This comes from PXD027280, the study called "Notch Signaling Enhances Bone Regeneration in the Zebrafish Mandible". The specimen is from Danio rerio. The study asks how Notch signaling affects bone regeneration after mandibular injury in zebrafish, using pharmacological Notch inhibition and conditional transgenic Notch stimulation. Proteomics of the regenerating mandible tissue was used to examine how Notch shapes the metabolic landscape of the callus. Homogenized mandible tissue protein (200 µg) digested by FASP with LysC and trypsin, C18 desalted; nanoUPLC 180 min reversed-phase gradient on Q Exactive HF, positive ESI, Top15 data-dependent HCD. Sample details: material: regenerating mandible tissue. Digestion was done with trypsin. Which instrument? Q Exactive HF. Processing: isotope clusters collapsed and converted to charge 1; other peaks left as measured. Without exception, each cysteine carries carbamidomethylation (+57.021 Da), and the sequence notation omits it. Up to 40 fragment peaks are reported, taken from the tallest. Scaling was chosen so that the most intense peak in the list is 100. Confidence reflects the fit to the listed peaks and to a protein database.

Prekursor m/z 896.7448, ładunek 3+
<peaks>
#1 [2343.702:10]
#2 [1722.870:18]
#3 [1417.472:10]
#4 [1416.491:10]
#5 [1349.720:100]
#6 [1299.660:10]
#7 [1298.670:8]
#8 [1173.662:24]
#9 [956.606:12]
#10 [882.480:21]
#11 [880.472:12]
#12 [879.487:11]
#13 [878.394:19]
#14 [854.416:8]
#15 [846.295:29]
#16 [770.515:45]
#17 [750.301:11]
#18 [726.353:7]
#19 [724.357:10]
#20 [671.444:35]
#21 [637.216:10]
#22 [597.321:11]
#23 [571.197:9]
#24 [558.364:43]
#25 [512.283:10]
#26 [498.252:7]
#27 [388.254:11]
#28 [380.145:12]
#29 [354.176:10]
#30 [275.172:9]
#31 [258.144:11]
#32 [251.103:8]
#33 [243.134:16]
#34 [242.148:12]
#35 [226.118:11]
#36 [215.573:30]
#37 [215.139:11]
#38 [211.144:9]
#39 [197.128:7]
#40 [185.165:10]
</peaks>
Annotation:
y2+ 275.172
y3+ 388.254
y5+ 558.364
y6+ 671.444
y7+ 770.515
y9+ 956.606
y11+ 1173.662
b2+ 243.134
b7+ 846.295
b12+ 1416.491
y2-NH3+ 258.144
a2+ 215.139
internal PDDNE 571.197
Matches:
1) LEEEDDDPDDNEVGCSVVIGLIQK (prob. 90%)
PTMs: only the fixed ones
Molecular formula: C111H178N28O47S
Calculated monoisotopic mass: 2687.2120 Da
Error: +0.2 ppm
Explained intensity: 40%
Bond coverage: 10 of 23
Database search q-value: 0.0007
Protein match: calpain-2 (capn2a, Q5BLH5)
Position in protein: 389-412
Protein's organism: Danio rerio
Measured neutral mass: 2687.213 Da